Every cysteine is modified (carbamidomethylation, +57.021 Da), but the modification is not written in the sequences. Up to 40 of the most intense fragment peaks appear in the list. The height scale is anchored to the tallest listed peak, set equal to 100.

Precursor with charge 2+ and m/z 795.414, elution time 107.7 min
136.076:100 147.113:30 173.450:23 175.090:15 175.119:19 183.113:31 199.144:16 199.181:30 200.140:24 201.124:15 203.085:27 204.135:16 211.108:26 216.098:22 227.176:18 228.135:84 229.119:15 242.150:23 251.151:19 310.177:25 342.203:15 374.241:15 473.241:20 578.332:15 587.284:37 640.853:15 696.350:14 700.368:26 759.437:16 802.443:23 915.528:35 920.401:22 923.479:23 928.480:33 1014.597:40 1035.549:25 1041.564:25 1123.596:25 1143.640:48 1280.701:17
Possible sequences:
- LNTGYLDIINYYK 0.99
Molecular formula: C75H112N16O22
Calculated mass: 1588.8137 Da
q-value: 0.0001
Protein match: Na/Pi-cotransporter II-like protein (HMPREF0397_2110, D5RFX5)
Species: Fusobacterium nucleatum
Order not fixed by the main ion series: L1-N2, T3-Y5, D7-I8
Peak assignments:
136.076 → immonium Y
147.113 → y1
199.181 → int. II-CO
200.140 → a2
201.124 → int. LD-CO
211.108 → b2-NH3
216.098 → int. NT
227.176 → int. II
228.135 → b2
229.119 → int. LD
310.177 → y2
342.203 → int. LDI
473.241 → y3
587.284 → y4
700.368 → y5
928.480 → y7
1041.564 → y8

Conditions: The material is from Fusobacterium nucleatum subsp. nucleatum ATCC 23726. Conditions of this sample: strain: ATCC 23726; material: cells; genome: NZ_CP028109.1. Digestion was done with trypsin. Setup: Orbitrap Fusion, HCD.